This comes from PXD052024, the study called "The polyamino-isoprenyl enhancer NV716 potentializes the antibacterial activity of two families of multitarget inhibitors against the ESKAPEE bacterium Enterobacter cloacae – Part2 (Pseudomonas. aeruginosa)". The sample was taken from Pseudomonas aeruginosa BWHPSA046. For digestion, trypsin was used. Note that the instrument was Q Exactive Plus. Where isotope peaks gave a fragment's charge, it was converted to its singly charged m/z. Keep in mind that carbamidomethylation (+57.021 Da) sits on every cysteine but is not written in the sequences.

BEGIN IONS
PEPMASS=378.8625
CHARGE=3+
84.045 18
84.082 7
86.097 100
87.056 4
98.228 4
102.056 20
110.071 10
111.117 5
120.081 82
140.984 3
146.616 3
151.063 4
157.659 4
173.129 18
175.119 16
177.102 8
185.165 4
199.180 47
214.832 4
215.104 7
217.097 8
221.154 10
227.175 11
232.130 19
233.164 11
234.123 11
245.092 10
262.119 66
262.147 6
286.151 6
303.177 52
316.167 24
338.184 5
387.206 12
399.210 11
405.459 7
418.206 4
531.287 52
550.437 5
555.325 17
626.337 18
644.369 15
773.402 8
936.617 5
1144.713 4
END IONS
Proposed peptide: TM[Oxidation]LFNIHSR
Estimated probability: 99%
PTMs: oxidation on M2
Formula: C49H79N15O14S
Intensity explained: 36%
Cleavages seen: 5 of 8
Species: Pseudomonas aeruginosa
Interpreted peaks: 175.12 (y1); 262.15 (y2); 399.21 (y3); 626.34 (y5); 773.40 (y6); 387.21 (y6++); 338.18 (int. IHS); 86.10 (Imm-L/I); 87.06 (Imm-N); 110.07 (Imm-H); 120.08 (Imm-F)